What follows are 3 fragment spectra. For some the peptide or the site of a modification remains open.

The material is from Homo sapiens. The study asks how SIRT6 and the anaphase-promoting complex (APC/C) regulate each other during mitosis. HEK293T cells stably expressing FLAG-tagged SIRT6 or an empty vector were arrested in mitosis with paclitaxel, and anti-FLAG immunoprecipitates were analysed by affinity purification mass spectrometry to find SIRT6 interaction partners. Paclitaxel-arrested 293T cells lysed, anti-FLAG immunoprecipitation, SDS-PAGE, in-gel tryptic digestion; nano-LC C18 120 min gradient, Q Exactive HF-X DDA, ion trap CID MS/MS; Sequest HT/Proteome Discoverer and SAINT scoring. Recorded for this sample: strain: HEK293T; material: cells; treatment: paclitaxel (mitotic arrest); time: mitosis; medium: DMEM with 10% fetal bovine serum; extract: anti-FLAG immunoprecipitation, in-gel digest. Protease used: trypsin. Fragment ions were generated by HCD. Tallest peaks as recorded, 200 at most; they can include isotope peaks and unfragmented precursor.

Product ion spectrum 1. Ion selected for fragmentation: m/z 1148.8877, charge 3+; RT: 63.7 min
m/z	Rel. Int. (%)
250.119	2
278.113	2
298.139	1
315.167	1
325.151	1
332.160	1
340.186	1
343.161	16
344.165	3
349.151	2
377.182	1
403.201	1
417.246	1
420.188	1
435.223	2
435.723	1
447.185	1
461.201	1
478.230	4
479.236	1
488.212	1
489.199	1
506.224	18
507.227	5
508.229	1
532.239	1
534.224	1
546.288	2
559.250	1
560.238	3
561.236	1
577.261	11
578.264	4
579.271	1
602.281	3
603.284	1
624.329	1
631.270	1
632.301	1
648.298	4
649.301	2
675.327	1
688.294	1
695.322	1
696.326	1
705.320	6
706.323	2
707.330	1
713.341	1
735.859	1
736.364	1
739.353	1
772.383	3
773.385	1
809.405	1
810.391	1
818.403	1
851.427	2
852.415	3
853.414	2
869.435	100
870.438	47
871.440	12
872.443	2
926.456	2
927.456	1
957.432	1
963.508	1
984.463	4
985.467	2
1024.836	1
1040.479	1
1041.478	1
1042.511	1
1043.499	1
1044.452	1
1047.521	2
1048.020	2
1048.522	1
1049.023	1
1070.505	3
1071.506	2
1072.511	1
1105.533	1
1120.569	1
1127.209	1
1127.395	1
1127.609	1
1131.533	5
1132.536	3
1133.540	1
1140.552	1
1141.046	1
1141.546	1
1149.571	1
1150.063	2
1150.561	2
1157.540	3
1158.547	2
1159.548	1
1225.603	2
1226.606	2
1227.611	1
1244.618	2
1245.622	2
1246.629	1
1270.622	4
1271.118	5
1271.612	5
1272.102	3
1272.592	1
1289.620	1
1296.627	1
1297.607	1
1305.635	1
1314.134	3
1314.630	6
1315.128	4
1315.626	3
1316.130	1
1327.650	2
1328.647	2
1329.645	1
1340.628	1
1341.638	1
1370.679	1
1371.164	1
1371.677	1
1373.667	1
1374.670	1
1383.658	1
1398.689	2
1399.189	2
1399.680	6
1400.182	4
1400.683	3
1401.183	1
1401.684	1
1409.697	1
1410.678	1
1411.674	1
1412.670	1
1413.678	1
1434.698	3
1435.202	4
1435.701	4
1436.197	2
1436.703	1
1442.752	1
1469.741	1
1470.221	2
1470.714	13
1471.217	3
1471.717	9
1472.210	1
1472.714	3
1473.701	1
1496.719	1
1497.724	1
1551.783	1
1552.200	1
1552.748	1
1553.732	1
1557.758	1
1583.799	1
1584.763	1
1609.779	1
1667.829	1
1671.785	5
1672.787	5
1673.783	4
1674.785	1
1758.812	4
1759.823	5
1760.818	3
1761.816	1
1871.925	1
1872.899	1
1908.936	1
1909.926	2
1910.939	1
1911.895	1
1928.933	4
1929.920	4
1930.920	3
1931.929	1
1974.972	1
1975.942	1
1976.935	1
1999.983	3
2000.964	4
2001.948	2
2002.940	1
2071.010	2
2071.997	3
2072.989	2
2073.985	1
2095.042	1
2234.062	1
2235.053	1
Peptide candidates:
1. SVNYAAGLSPYADKGKC(+57.02)GLPEIFDPPEELER with a sodium ion in place of a proton (+21.982 Da) (unlocalised), probability 0.40
Neutral mass: 3443.641 Da
Fragment assignments: 250.12 is int(NY-CO) | 278.11 is int(NY) | 332.16 is int(PYA) | 340.19 is int(LPE) | 349.15 is int(NYA) | 377.18 is int(VNY) | 417.25 is y3 | 420.19 is int(NYAA) | 435.22 is y7++ | 435.72 is y7++ 13C | 447.19 is b4-NH3 | 546.29 is y4 | 602.28 is int(PEIFD) | 603.28 is int(PEIFD) 13C | 675.33 is y5 | 695.32 is int(PPEELE) | 696.33 is int(PPEELE) 13C | 735.86 is y12++ | 736.36 is y12++ 13C | 772.38 is y6 | 773.39 is y6 13C | 851.43 is y7-H2O | 852.42 is y7-NH3 | 853.41 is y7-NH3 13C | 869.44 is y7 | 870.44 is y7 13C | 871.44 is y7 13C2 | 872.44 is y7 13C3 | 984.46 is y8 | 985.47 is y8 13C | 1105.53 is b11-H2O | 1131.53 is y9 | 1132.54 is y9 13C | 1133.54 is y9 13C2 | 1244.62 is y10 | 1245.62 is y10 13C | 1246.63 is y10 13C2 | 1373.67 is y11 | 1374.67 is y11 13C | 1411.67 is y25-NH3++ | 1470.71 is y12 | 1471.72 is y12 13C | 1472.71 is y12 13C2 | 1583.80 is y13 | 1928.93 is y16 | 1929.92 is y16 13C | 1930.92 is y16 13C2 | 1931.93 is y16 13C3 | 2072.00 is b20 | 2072.99 is b20 13C | 2073.99 is b20 13C2 | 2234.06 is y19-NH3 | 2235.05 is y19-NH3 13C

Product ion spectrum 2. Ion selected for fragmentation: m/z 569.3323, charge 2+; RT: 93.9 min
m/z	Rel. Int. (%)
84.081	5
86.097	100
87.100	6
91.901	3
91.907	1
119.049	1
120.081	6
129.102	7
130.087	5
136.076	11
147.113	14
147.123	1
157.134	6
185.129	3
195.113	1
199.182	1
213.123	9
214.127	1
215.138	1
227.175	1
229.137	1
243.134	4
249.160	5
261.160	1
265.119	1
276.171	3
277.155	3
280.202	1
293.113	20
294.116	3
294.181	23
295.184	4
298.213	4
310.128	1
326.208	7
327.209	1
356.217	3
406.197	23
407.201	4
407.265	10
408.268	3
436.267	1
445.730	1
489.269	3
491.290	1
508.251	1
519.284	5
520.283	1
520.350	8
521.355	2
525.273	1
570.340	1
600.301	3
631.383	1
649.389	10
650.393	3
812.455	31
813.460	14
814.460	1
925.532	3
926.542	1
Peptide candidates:
1. (+27.99)-IAIYELLFK, probability 0.85
Modified residues: formylation on the N-terminus
Monoisotopic mass: 1136.6481 Da
Backbone bonds with an ion: 7 of 8
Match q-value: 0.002
Neutral mass: 1136.650 Da
Fragment assignments: 84.08 is imm(K-NH3) | 86.10 is imm(L/I) | 87.10 is imm(L/I) 13C | 120.08 is imm(F) | 129.10 is y1-H2O | 130.09 is y1-NH3 | 136.08 is imm(Y) | 147.11 is y1 | 185.13 is a2 | 195.11 is b2-H2O | 199.18 is int(LL-CO) | 213.12 is b2 | 214.13 is b2 13C | 215.14 is int(EL-CO) | 227.18 is int(LL) | 243.13 is int(EL) | 261.16 is int(LF) | 265.12 is int(YE-CO) | 276.17 is y2-H2O | 277.16 is y2-NH3 | 293.11 is int(YE) | 294.12 is int(YE) 13C | 294.18 is y2 | 295.18 is y2 13C | 298.21 is a3 | 326.21 is b3 | 327.21 is b3 13C | 356.22 is int(ELL) | 406.20 is int(IYE) | 407.20 is int(IYE) 13C | 407.27 is y3 | 408.27 is y3 13C | 489.27 is b4 | 519.28 is int(IYEL) | 520.28 is int(IYEL) 13C | 520.35 is y4 | 521.36 is y4 13C | 600.30 is b5-H2O | 631.38 is y5-H2O | 649.39 is y5 | 650.39 is y5 13C | 812.46 is y6 | 813.46 is y6 13C | 814.46 is y6 13C2 | 925.53 is y7 | 926.54 is y7 13C

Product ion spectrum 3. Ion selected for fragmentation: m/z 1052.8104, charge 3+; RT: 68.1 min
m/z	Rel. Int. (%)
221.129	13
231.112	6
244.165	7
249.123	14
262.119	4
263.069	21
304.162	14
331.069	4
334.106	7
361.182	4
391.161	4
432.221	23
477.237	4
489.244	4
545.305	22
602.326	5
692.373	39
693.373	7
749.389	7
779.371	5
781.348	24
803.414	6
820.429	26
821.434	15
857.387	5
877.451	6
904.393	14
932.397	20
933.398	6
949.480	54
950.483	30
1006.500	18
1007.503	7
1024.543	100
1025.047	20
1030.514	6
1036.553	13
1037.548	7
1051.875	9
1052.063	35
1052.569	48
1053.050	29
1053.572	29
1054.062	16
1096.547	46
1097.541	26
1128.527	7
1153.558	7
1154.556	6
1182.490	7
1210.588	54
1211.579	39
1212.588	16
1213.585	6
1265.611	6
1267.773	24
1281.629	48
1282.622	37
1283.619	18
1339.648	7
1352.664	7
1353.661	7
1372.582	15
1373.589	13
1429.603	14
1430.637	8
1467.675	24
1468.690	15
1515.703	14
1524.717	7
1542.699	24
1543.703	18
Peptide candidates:
1. FTLDC(+57.02)TH(+57.02)PVEDGIM(+15.99)DAANFEQFLQER, probability 0.70
Neutral mass: 3155.409 Da
Fragment assignments: 221.13 is a2 | 231.11 is b2-H2O | 249.12 is b2 | 262.12 is int(NF) | 263.07 is int(M(+15.99)D) | 304.16 is y2 | 334.11 is int(M(+15.99)DA) | 391.16 is int(NFE) | 432.22 is y3 | 477.24 is b4 | 545.31 is y4 | 692.37 is y5 | 693.37 is y5 13C | 803.41 is y6-NH3 | 820.43 is y6 | 821.43 is y6 13C | 932.40 is b7 | 933.40 is b7 13C | 949.48 is y7 | 950.48 is y7 13C | 1096.55 is y8 | 1097.54 is y8 13C | 1128.53 is b9 | 1210.59 is y9 | 1281.63 is y10 | 1282.62 is y10 13C | 1283.62 is y10 13C2 | 1352.66 is y11 | 1353.66 is y11 13C | 1372.58 is b11 | 1373.59 is b11 13C | 1429.60 is b12 | 1467.68 is y12 | 1468.69 is y12 13C | 1542.70 is b13 | 1543.70 is b13 13C